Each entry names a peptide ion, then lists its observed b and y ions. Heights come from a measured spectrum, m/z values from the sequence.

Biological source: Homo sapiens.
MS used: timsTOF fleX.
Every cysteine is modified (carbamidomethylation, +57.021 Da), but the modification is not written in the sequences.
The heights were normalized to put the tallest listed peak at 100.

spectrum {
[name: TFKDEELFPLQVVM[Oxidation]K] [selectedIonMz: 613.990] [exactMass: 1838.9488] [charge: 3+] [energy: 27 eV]
|mz|Abundance|ion|
|---|---|---|
|415.74|78|y7++|
|505.75|100|b8++|
|620.34|49|y5|
|621.29|70|b5|
|750.33|65|b6|
|830.48|49|y7|
|863.41|47|b7|
|977.55|53|y8|
|1010.48|53|b8|
}

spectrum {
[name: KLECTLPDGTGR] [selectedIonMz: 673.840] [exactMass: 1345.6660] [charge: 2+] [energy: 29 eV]
|mz|Abundance|ion|
|---|---|---|
|371.23|60|b3|
|390.21|81|y4|
|602.29|87|y6|
|632.31|85|b5|
|816.42|40|y8|
|957.47|100|b8|
|976.45|13|y9|
|1105.49|54|y10|
}

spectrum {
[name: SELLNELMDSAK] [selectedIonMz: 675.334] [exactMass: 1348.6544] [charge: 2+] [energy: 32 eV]
|mz|Abundance|ion|
|---|---|---|
|217.08|26|b2|
|330.17|43|b3|
|420.21|54|y4|
|443.25|15|b4|
|551.25|50|y5|
|557.29|39|b5|
|664.33|55|y6|
|686.34|35|b6|
|793.38|61|y7|
|799.42|32|b7|
|907.42|100|y8|
|1020.50|61|y9|
|1133.59|46|y10|
|1203.56|37|b11|
}

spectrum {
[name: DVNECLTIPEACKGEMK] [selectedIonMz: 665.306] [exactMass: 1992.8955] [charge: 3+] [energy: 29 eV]
|mz|Abundance|ion|
|---|---|---|
|329.15|59|b3|
|525.24|9|y9++|
|618.22|55|b5|
|632.31|100|y11++|
|688.85|84|y12++|
|731.30|54|b6|
|752.34|54|y6|
|768.86|65|y13++|
|823.38|42|y7|
|833.39|62|y14++|
|890.41|69|y15++|
|945.43|46|b8|
|952.42|33|y8|
|1049.48|42|y9|
|1263.61|24|y11|
}

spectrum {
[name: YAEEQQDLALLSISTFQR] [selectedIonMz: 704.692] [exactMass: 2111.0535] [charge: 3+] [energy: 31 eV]
|mz|Abundance|ion|
|---|---|---|
|364.15|15|b3|
|419.72|46|y7++|
|450.25|33|y3|
|493.19|24|b4|
|551.29|32|y4|
|568.33|55|y10++|
|621.25|30|b5|
|638.33|100|y5|
|749.31|37|b6|
|751.41|41|y6|
|838.44|66|y7|
|864.34|72|b7|
|939.48|37|y16++|
|951.53|25|y8|
|977.42|64|b8|
|1048.46|36|b9|
|1064.61|46|y9|
|1135.65|48|y10|
|1161.54|30|b10|
|1274.63|34|b11|
|1361.66|16|b12|
}

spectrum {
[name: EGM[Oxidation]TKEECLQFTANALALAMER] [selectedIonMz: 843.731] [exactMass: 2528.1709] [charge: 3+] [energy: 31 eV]
|mz|Abundance|ion|
|---|---|---|
|435.20|88|y3|
|619.32|49|y5|
|690.36|77|y6|
|692.29|19|b6|
|803.44|24|y7|
|920.42|100|b16++|
|1059.56|59|y10|
|1094.45|59|b9|
|1222.51|49|b10|
}

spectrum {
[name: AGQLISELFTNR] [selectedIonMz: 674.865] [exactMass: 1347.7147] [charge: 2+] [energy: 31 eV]
|mz|Abundance|ion|
|---|---|---|
|257.12|69|b3|
|370.21|24|b4|
|390.21|24|y3|
|483.29|58|b5|
|537.28|56|y4|
|570.32|18|b6|
|650.36|86|y5|
|699.37|33|b7|
|779.40|34|y6|
|812.45|45|b8|
|866.44|94|y7|
|959.52|40|b9|
|979.52|100|y8|
|1060.57|10|b10|
|1092.60|38|y9|
}

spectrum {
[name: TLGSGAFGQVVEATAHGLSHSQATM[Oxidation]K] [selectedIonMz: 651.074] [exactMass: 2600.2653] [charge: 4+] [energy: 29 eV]
|mz|Abundance|ion|
|---|---|---|
|359.19|52|b4|
|395.20|35|y3|
|487.25|35|b6|
|509.75|100|y9++|
|538.26|50|y10++|
|634.32|20|b7|
|642.31|50|y12++|
|681.32|9|y6|
|692.84|65|y13++|
|728.35|29|y14++|
|792.88|67|y15++|
|819.40|71|b9|
|842.41|51|y16++|
|891.94|79|y17++|
|892.45|25|b19++|
|918.47|8|b10|
|955.97|28|y18++|
|960.98|49|b20++|
|984.48|97|y19++|
|1058.02|32|y20++|
|1075.52|43|y10|
}

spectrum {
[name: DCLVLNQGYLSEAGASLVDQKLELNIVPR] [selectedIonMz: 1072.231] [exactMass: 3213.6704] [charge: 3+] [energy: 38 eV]
|mz|Abundance|ion|
|---|---|---|
|389.15|39|b3|
|488.22|68|b4|
|598.37|25|y5|
|601.30|75|b5|
|662.88|70|y11++|
|715.34|36|b6|
|812.48|100|y14++|
|843.40|9|b7|
|900.42|22|b8|
|1020.06|36|y19++|
|1063.49|50|b9|
|1076.60|54|y20++|
|1158.13|30|y21++|
|1176.57|28|b10|
|1186.64|59|y22++|
|1250.67|18|y23++|
|1364.24|42|y25++|
}

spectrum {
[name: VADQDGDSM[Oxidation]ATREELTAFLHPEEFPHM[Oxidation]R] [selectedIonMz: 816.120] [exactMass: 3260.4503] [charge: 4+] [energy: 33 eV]
|mz|Abundance|ion|
|---|---|---|
|286.14|48|b3|
|352.17|70|y5++|
|414.20|95|b4|
|529.23|100|b5|
|701.27|70|b7|
|703.33|43|y5|
|763.86|71|y12++|
|788.31|47|b8|
|814.39|81|y13++|
|868.38|57|b16++|
|870.93|75|y14++|
|935.45|58|y15++|
|961.42|53|y7|
|1058.47|28|y8|
|1102.50|80|b20++|
}

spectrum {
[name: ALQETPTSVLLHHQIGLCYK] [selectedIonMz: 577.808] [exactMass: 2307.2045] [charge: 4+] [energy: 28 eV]
|mz|Abundance|ion|
|---|---|---|
|470.21|30|y3|
|509.76|81|y8++|
|543.28|49|b5|
|578.29|76|y9++|
|634.83|76|y10++|
|640.31|46|y5|
|640.33|61|b6|
|691.37|76|y11++|
|740.91|62|y12++|
|741.38|26|b7|
|753.40|44|y6|
|784.42|100|y13++|
|828.41|23|b8|
|834.95|78|y14++|
|834.96|43|b15++|
|881.45|25|y7|
|883.47|54|y15++|
|934.00|52|y16++|
|998.52|70|y17++|
|1018.51|50|y8|
|1155.57|9|y9|
}

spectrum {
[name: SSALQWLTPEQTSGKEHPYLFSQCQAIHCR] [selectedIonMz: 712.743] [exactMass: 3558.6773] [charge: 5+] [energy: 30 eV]
|mz|Abundance|ion|
|---|---|---|
|335.15|75|y2|
|359.19|83|b4|
|472.21|100|y3|
|487.25|13|b5|
|585.29|76|y4|
|656.33|92|y5|
|673.33|37|b6|
|784.39|62|y6|
|786.41|58|b7|
|840.39|97|y13++|
|887.46|69|b8|
|944.42|35|y7|
|1072.48|100|y8|
|1109.52|66|y18++|
|1159.51|48|y9|
|1224.07|42|y20++|
|1288.59|100|y21++|
}